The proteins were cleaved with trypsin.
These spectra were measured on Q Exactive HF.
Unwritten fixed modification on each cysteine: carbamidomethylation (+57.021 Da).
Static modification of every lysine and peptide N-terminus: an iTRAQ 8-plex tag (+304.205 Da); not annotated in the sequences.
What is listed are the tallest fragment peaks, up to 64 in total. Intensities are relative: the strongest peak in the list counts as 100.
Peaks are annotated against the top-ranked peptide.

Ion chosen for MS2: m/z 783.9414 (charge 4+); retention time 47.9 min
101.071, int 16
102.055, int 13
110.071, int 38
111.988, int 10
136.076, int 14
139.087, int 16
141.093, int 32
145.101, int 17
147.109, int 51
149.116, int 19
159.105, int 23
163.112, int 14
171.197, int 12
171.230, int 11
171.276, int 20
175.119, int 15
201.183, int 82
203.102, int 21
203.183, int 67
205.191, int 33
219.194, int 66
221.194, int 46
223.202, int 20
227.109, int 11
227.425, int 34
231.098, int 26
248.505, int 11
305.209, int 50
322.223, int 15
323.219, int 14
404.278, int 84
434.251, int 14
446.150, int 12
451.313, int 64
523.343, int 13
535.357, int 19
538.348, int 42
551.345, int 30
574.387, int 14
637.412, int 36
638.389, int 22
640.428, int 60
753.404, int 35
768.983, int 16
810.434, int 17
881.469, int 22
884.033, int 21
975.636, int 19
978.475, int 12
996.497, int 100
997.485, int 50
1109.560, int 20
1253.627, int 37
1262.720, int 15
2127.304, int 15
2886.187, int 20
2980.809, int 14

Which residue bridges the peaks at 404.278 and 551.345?
gap=147.067; residue=phenylalanine (F); residue mass=147.068

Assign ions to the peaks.
y1	451.313
y2	538.348
y3	637.412
y4++	535.357
y6++	640.428
y8++	768.983
y10++	884.033
b1	404.278
b2	551.345
b3	638.389
b4	753.404
b5	810.434
b6	881.469
b7	996.497
b8	1109.560
b10	1253.627
b7-H2O	978.475
immonium Q	101.071
immonium E	102.055
tag ion	305.209

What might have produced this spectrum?
VFSN[+0.9840]GADLSGITEEQPLKVSK 99%

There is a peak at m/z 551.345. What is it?
m/z 551.345 is assigned as b2, that is, the first 2 residues (VF), charge 1+.

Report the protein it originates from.
Serpin family A member 1 (SERPINA1, A0A452FJ07), residues 333 to 353.